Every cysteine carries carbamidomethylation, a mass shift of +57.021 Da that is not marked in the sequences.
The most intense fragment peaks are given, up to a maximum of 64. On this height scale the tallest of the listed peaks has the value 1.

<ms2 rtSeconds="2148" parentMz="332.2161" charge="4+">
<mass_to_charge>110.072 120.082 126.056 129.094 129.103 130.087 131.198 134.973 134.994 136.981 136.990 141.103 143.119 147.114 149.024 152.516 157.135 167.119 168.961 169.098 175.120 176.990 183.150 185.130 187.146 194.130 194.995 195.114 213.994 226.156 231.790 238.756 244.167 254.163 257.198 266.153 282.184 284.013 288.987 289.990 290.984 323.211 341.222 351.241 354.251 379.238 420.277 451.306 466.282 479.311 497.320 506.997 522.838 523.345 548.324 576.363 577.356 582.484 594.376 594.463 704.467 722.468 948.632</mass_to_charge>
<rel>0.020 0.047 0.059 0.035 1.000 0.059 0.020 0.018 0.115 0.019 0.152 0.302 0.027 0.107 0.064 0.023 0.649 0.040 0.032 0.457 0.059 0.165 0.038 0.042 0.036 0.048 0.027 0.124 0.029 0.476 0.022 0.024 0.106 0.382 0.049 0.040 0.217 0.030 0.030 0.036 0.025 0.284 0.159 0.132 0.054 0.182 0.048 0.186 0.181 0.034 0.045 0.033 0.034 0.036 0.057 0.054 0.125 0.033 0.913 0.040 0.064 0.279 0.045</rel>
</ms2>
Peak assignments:
129.103	y1-H2O
130.087	y1-NH3
141.103	a2
147.114	y1
169.098	b2
226.156	y2-H2O
244.167	y2
282.184	b3
323.211	y3-H2O
341.222	y3
351.241	a4
354.251	int PKK
379.238	b4
451.306	int PPKK
479.311	y4-H2O
497.320	y4
522.838	y9++
577.356	y5-NH3
594.376	y5
722.468	y6
Assignment: PAIPPKKPRPPK
Posterior probability: 99%
Molecular formula: C63H108N18O13
Mass error: +0.7 ppm
Share of listed intensity explained: 62%
Bond coverage: 9 of 11
Taxon: Homo sapiens
Measured neutral mass: 1324.835 Da

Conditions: Taxon: Homo sapiens. The fragments were produced by HCD.